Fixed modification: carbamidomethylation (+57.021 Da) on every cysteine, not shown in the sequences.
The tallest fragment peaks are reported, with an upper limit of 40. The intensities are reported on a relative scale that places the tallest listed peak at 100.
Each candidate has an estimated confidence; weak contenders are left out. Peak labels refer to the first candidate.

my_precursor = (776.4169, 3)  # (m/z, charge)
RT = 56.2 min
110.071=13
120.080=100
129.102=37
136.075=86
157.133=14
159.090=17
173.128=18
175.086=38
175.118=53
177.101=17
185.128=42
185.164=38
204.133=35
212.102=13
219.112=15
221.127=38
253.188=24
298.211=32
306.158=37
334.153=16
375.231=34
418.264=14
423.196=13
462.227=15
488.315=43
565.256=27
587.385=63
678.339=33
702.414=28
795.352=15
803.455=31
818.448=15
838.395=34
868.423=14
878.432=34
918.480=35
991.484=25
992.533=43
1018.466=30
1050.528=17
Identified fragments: 136.08 is imm(Y); 157.13 is a2; 159.09 is imm(W); 175.12 is y1; 185.13 is b2; 298.21 is b3; 375.23 is y3; 488.32 is y4; 587.39 is y5; 702.41 is y6; 803.46 is y7; 918.48 is y8
Best hit: LAIIWKYGGIYMDTDVISIR
Probability correct: 0.90
Precursor mass error: -4.6 ppm
Matched intensity: 38%
Protein: Alpha-1,4-N-acetylglucosaminyltransferase (A4GNT, Q9UNA3)
Protein positions: 155-174
Taxon: Homo sapiens
Precursor neutral mass: 2326.229 Da
Stretches of unproven order: L1-A2, I4-M12, S18-I19

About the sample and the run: Species of origin: Homo sapiens. Proteolytic enzyme: trypsin. Precursors were fragmented using HCD.